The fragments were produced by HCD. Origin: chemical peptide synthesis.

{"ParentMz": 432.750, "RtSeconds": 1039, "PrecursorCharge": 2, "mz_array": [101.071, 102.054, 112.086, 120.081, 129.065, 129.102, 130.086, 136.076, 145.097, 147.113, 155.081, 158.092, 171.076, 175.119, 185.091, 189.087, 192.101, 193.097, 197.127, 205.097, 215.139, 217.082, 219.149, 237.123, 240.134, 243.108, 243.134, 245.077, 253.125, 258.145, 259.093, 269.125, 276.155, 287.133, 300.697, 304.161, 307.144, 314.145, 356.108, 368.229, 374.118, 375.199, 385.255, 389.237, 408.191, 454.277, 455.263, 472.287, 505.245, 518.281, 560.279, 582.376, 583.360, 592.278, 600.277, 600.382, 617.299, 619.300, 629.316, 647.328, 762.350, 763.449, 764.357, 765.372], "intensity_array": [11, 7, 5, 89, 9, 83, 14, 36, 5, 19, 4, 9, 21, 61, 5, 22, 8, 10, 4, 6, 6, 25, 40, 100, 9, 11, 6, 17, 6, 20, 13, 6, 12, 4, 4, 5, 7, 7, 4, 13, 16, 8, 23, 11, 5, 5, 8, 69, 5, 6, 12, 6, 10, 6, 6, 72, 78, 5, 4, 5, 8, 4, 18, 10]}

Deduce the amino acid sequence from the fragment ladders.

Converting the precursor at m/z 432.750 (2+) to neutral mass gives 863.485 Da.

y ions read from the C-terminal end; the starting point is water plus a proton (19.018):
y1 175.119: +156.101 = R
y3 385.255: +210.136 = perhaps L/I + P (order unknown)
y4 472.287: +87.032 = S
y5 600.382: +128.095 = K
y6 763.449: +163.067 = Y
From the last y ion to the intact peptide (MH+): 101.04 = T

These steps get as far as TYKS[210.136]R, leaving the gaps open.

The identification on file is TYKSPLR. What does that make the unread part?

- PL: calculated 210.137, observed 210.136
Its calculated mass is 863.487 Da, and the precursor gives 863.485.

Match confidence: near certain, 99%
Fragment annotation: 112.09: imm. R-NH3 | 136.08: imm. Y | 158.09: y1-NH3 | 175.12: y1 | 237.12: a2 | 300.70: y5²⁺ | 368.23: y3-NH3 | 375.20: b3-H2O | 385.26: y3 | 454.28: y4-H2O | 455.26: y4-NH3 | 472.29: y4 | 582.38: y5-H2O | 583.36: y5-NH3 | 600.38: y5 | 763.45: y6